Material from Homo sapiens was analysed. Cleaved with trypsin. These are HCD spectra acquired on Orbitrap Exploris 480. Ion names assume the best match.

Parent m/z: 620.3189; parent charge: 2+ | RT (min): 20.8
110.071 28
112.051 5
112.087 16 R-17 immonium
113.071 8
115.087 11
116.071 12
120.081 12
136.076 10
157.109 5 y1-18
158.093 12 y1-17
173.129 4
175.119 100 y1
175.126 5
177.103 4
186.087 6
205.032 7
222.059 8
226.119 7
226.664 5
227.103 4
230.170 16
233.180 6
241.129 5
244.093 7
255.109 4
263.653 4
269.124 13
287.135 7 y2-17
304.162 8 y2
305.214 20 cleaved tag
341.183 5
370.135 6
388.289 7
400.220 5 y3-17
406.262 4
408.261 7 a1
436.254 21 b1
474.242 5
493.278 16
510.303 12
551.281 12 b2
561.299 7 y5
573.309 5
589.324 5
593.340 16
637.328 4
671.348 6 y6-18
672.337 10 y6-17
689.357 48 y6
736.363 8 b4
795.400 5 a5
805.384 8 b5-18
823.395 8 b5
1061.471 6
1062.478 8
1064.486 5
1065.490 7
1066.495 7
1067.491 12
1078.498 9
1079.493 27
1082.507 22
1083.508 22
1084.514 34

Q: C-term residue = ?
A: Arginine, i.e. R.

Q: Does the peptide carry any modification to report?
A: Yep: a TMTpro tag on the N-terminus.

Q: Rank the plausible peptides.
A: [+304.2071]-MDQGSIER [firm, 99%]